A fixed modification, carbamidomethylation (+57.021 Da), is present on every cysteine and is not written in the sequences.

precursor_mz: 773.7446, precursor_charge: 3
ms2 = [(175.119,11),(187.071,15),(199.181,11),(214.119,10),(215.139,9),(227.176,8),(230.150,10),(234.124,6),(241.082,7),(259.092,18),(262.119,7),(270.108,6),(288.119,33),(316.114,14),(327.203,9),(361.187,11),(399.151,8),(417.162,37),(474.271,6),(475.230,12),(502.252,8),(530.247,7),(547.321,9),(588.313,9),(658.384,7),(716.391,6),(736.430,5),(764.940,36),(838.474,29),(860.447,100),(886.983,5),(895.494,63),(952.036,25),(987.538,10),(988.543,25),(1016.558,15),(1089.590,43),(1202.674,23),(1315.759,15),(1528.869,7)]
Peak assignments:
- y1, 175.119
- y5, 547.321
- y8, 860.447
- y9, 988.543
- y10, 1089.590
- y11, 1202.674
- y12, 1315.759
- y12^2+, 658.384
- y13^2+, 736.430
- y14, 1528.869
- y14^2+, 764.940
- y15^2+, 838.474
- y16^2+, 895.494
- y17^2+, 952.036
- y18^2+, 1016.558
- b3, 288.119
- b4, 417.162
- b5, 530.247
- y16-17^2+, 886.983
- b3-18, 270.108
- b4-18, 399.151
- a5, 502.252
- internal GE, 187.071
- internal LI-28, 199.181
- internal GK(fo), 214.119
- internal IT, 215.139
- internal LI, 227.176
- internal TK, 230.150
- internal NF-28, 234.124
- internal EE-18, 241.082
- internal EE, 259.092
- internal NF, 262.119
- internal GEE, 316.114
- internal GK(fo)L, 327.203
- internal FGK(fo), 361.187
- internal FGK(fo)L, 474.271
- internal NFGK(fo), 475.230
Sequence: TGEEINFGK(fo)LITKPSEGTTLR, probability 90%
Molecular formula: C101H167N27O35 | Monoisotopic mass: 2318.2118 Da | Precursor mass error: +0.1 ppm | Intensity explained: 96% | Bonds covered: 13 of 20 | Protein's organism: Homo sapiens | Order not fixed by the main ion series: T1-E3, P14-E16, G17-L20

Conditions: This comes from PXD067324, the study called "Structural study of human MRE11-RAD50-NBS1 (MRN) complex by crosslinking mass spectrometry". Sample origin: Homo sapiens. The sample: material: purified recombinant MRN complex with ATM and DNA; strain: Expi293F (expression host); treatment: BS3 crosslinking with 80 bp dsDNA, ATP and ATM; extract: in-gel trypsin digest. The digestion used trypsin. The instrument used was Orbitrap Exploris 480. Peaks come from MaxQuant's processed lists, in which most multiply charged fragments are given as 1+.